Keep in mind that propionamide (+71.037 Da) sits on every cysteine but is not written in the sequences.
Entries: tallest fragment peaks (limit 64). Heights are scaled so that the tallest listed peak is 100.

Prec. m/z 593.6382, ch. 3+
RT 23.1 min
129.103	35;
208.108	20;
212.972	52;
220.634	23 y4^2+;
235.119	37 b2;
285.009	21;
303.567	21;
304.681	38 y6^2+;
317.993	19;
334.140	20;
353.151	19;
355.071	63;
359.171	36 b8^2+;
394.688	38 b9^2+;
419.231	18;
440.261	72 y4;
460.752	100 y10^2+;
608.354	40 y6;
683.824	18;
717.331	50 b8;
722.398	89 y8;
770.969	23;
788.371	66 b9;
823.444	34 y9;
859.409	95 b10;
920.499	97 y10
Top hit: PHPGEGAAAAPTGGPAPPAR (prob. 0.90)
Mods: none
Molecular formula: C77H119N25O24
Monoisotopic mass: 1777.8860 Da
Error: +3.8 ppm
Bond coverage: 8 of 19
Source protein: Coatomer subunit zeta (COPZ2, A0AAA9TP39)
Protein's organism: Bos taurus
Observed mass: 1777.893 Da
Order taken from the database: P1-H2, P3-A8, P15-A16, P17-R20

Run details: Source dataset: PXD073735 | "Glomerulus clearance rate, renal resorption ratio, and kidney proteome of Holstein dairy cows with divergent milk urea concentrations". Sample species: Bos taurus. Recorded for this sample: strain: German Holstein; material: kidney cortex and medulla; medium: total mixed ration, 15% crude protein. Peptides were generated by digestion with trypsin. Acquisition was done on Q Exactive HF.